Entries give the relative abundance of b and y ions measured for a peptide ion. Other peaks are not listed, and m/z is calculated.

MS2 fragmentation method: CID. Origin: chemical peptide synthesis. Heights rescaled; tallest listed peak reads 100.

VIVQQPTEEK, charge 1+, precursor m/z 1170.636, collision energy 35
#1 405.20 [1.0] y3+
#2 440.29 [2.0] b4+
#3 506.25 [3.0] y4+
#4 568.35 [11.0] b5+
#5 603.30 [100.0] y5+
#6 665.40 [2.0] b6+
#7 731.36 [5.0] y6+
#8 766.45 [2.0] b7+
#9 859.42 [9.0] y7+
#10 895.49 [8.0] b8+
#11 958.48 [30.0] y8+
#12 1024.53 [9.0] b9+
#13 1071.57 [2.0] y9+

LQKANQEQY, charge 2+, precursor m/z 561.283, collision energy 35
#1 182.08 [13.0] y1+
#2 242.15 [53.0] b2+
#3 310.14 [21.0] y2+
#4 342.20 [1.0] b6++
#5 370.24 [23.0] b3+
#6 406.72 [10.0] b7++
#7 439.18 [19.0] y3+
#8 441.28 [19.0] b4+
#9 470.75 [94.0] b8++
#10 504.74 [18.0] y8++
#11 555.32 [12.0] b5+
#12 567.24 [3.0] y4+
#13 681.28 [19.0] y5+
#14 683.38 [49.0] b6+
#15 752.32 [36.0] y6+
#16 812.43 [49.0] b7+
#17 880.42 [100.0] y7+
#18 940.48 [17.0] b8+
#19 1008.47 [4.0] y8+

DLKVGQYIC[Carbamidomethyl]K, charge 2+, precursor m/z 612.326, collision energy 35
#1 229.12 [1.0] b2+
#2 307.14 [11.0] y2+
#3 357.21 [5.0] b3+
#4 420.23 [5.0] y3+
#5 456.28 [26.0] b4+
#6 498.27 [45.0] y8++
#7 513.30 [2.0] b5+
#8 554.81 [100.0] y9++
#9 583.29 [11.0] y4+
#10 641.36 [3.0] b6+
#11 711.35 [5.0] y5+
#12 768.37 [74.0] y6+
#13 804.43 [3.0] b7+
#14 867.44 [68.0] y7+
#15 917.51 [7.0] b8+
#16 995.53 [6.0] y8+
#17 1077.54 [5.0] b9+

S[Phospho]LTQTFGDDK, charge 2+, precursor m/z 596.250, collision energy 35
#1 262.14 [22.0] y2+
#2 281.09 [19.0] b2+
#3 341.66 [5.0] y6++
#4 377.17 [11.0] y3+
#5 382.14 [18.0] b3+
#6 405.69 [4.0] y7++
#7 434.19 [34.0] y4+
#8 456.21 [14.0] y8++
#9 510.20 [15.0] b4+
#10 512.75 [10.0] y9++
#11 581.26 [38.0] y5+
#12 611.24 [14.0] b5+
#13 682.30 [55.0] y6+
#14 758.31 [13.0] b6+
#15 810.36 [33.0] y7+
#16 815.33 [2.0] b7+
#17 911.41 [49.0] y8+
#18 930.36 [100.0] b8+
#19 1045.39 [7.0] b9+

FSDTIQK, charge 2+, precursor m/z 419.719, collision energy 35
#1 147.11 [7.0] y1+
#2 235.11 [32.0] b2+
#3 275.17 [4.0] y2+
#4 350.13 [3.0] b3+
#5 388.26 [4.0] y3+
#6 451.18 [3.0] b4+
#7 489.30 [11.0] y4+
#8 564.27 [4.0] b5+
#9 604.33 [100.0] y5+
#10 691.36 [46.0] y6+
#11 692.33 [22.0] b6+

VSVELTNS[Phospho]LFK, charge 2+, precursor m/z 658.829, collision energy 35
#1 294.18 [1.0] y2+
#2 415.22 [2.0] b4+
#3 516.24 [2.0] y8++
#4 528.30 [3.0] b5+
#5 565.78 [100.0] y9++
#6 574.26 [4.0] y4+
#7 609.29 [27.0] y10++
#8 629.35 [2.0] b6+
#9 688.31 [2.0] y5+
#10 789.35 [8.0] y6+
#11 902.44 [5.0] y7+
#12 1031.48 [2.0] y8+
#13 1130.55 [1.0] y9+

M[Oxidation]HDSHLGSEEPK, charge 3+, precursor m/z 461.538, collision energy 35
#1 147.11 [2.0] y1+
#2 244.17 [43.0] y2+
#3 285.10 [8.0] b2+
#4 312.61 [22.0] b5++
#5 323.66 [1.0] y6++
#6 369.16 [19.0] b6++
#7 373.21 [2.0] y3+
#8 380.20 [13.0] y7++
#9 397.67 [11.0] b7++
#10 400.13 [22.0] b3+
#11 441.18 [4.0] b8++
#12 448.73 [6.0] y8++
#13 487.16 [1.0] b4+
#14 492.24 [31.0] y9++
#15 502.25 [2.0] y4+
#16 505.70 [14.0] b9++
#17 549.76 [22.0] y10++
#18 570.22 [100.0] b10++
#19 589.28 [8.0] y5+
#20 618.75 [16.0] b11++
#21 624.22 [28.0] b5+
#22 646.30 [49.0] y6+
#23 737.30 [2.0] b6+
#24 759.39 [15.0] y7+
#25 794.33 [1.0] b7+

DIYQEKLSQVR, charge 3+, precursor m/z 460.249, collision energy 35
#1 201.63 [14.0] y3++
#2 229.12 [6.0] b2+
#3 389.19 [3.0] b6++
#4 392.18 [1.0] b3+
#5 402.25 [2.0] y3+
#6 430.25 [3.0] y7++
#7 445.73 [4.0] b7++
#8 489.28 [4.0] y4+
#9 494.28 [6.0] y8++
#10 575.81 [100.0] y9++
#11 602.36 [1.0] y5+
#12 777.38 [2.0] b6+

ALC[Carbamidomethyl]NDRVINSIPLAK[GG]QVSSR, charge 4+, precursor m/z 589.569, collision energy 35
#1 185.13 [2.0] b2+
#2 345.16 [2.0] b3+
#3 349.18 [4.0] y3+
#4 367.21 [2.0] y9+++
#5 409.73 [1.0] y6++
#6 415.20 [3.0] b7++
#7 445.25 [1.0] y7++
#8 448.25 [3.0] y4+
#9 471.74 [5.0] b8++
#10 509.63 [2.0] y13+++
#11 528.77 [2.0] b9++
#12 550.31 [47.0] y9++
#13 572.28 [9.0] b10++
#14 574.23 [3.0] b5+
#15 576.31 [7.0] y5+
#16 606.86 [4.0] y10++
#17 628.82 [5.0] b11++
#18 633.03 [3.0] y16+++
#19 650.37 [4.0] y11++
#20 669.70 [1.0] b17+++
#21 671.04 [20.0] y17+++
#22 698.71 [2.0] b18+++
#23 707.39 [10.0] y12++
#24 724.38 [100.0] y18+++
#25 730.33 [1.0] b6+
#26 762.08 [2.0] y19+++
#27 763.94 [4.0] y13++
#28 769.41 [2.0] b14++
#29 818.45 [1.0] y6+
#30 829.40 [4.0] b7+
#31 942.48 [1.0] b8+
#32 1099.62 [5.0] y9+

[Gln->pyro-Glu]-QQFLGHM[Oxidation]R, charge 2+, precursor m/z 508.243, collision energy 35
#1 175.12 [10.0] y1+
#2 240.10 [19.0] b2+
#3 258.62 [15.0] y4++
#4 315.16 [7.0] y5++
#5 322.15 [18.0] y2+
#6 347.67 [1.0] b6++
#7 387.17 [100.0] b3+
#8 388.70 [28.0] y6++
#9 421.19 [1.0] b7++
#10 452.73 [73.0] y7++
#11 459.21 [31.0] y3+
#12 500.25 [57.0] b4+
#13 516.23 [77.0] y4+
#14 557.27 [6.0] b5+
#15 629.32 [26.0] y5+
#16 694.33 [19.0] b6+
#17 776.39 [6.0] y6+
#18 841.37 [8.0] b7+

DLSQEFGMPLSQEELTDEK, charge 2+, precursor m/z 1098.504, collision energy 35
#1 391.18 [2.0] y3+
#2 492.23 [4.0] y4+
#3 573.25 [2.0] b5+
#4 605.31 [4.0] y5+
#5 720.32 [4.0] b6+
#6 734.36 [3.0] y6+
#7 777.34 [8.0] b7+
#8 812.38 [1.0] y14++
#9 863.40 [6.0] y7+
#10 876.90 [3.0] y15++
#11 908.38 [25.0] b8+
#12 940.93 [5.0] y16++
#13 984.45 [6.0] y17++
#14 991.46 [4.0] y8+
#15 1005.43 [3.0] b9+
#16 1040.99 [3.0] y18++
#17 1078.49 [13.0] y9+
#18 1118.52 [4.0] b10+
#19 1205.55 [2.0] b11+
#20 1288.63 [100.0] y11+
#21 1333.61 [2.0] b12+
#22 1419.67 [8.0] y12+
#23 1462.65 [3.0] b13+
#24 1476.69 [22.0] y13+
#25 1591.69 [3.0] b14+
#26 1623.76 [11.0] y14+
#27 1704.78 [3.0] b15+
#28 1752.80 [2.0] y15+
#29 1805.83 [2.0] b16+
#30 1920.85 [2.0] b17+

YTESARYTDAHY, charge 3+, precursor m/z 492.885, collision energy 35
#1 265.12 [10.0] b2+
#2 390.18 [7.0] y3+
#3 463.21 [1.0] y7++
#4 481.19 [8.0] b4+
#5 498.73 [1.0] y8++
#6 542.25 [17.0] y9++
#7 544.24 [2.0] b9++
#8 606.77 [100.0] y10++
#9 648.29 [5.0] b11++
#10 657.29 [35.0] y11++